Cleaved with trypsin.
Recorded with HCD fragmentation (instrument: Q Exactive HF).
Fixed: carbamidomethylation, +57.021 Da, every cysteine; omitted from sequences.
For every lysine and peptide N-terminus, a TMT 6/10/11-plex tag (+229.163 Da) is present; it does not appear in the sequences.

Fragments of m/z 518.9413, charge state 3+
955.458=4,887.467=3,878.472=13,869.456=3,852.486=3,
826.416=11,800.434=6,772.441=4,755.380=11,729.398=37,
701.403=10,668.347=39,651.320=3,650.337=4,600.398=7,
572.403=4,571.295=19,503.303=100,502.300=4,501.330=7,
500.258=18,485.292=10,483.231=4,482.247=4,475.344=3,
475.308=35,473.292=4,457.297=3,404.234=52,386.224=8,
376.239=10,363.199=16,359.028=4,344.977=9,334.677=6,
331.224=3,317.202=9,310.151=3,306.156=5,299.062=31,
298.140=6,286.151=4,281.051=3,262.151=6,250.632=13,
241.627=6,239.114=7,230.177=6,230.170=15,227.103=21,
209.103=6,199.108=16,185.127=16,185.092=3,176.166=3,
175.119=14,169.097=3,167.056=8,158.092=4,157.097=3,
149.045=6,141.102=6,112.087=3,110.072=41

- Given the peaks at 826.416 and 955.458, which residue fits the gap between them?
  Between the peaks lies a gap of 129.042, matching glutamate (E), for which the residue mass is 129.043.

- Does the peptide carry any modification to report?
  No, there is none to report.

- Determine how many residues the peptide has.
  Its length is 13 residues.

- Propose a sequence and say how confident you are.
  SSVPEASPAHTSR (confident, 99%)

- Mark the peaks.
  b(3) = 503.303, b(2) = 404.234, imm H = 110.072, y(6) = 668.347, b(5) = 729.398, a(3) = 475.308, int PE = 227.103, y(5) = 571.295, y(4) = 500.258, y(3) = 363.199, int PE-CO = 199.108, intact tag = 230.170, y(1) = 175.119, y(4) 2+ = 250.632, y(7) = 755.380, y(8) = 826.416, a(5) = 701.403, a(2) = 376.239, b(3)-H2O = 485.292, b(1) = 317.202, b(2)-H2O = 386.224, int HT = 239.114, y(2) = 262.151, b(6) = 800.434, int PA-CO = 141.102, int PEA = 298.140, y(6) 2+ = 334.677, int AH = 209.103, y(4)-H2O 2+ = 241.627, int PAH = 306.156, a(6) = 772.441, y(9) = 955.458, y(1)-NH3 = 158.092, y(4)-NH3 = 483.231, y(5) 2+ = 286.151, y(4)-H2O = 482.247, y(6)-H2O = 650.337, y(6)-NH3 = 651.320, int SP-CO = 157.097, int AHT = 310.151, imm R-NH3 = 112.087, b(7)-H2O = 869.456, int SP = 185.092, b(7) = 887.467, int PA = 169.097

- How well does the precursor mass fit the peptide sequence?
  Error +1.3 ppm vs. calculated m/z 518.9406.

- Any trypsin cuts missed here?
  No site was missed.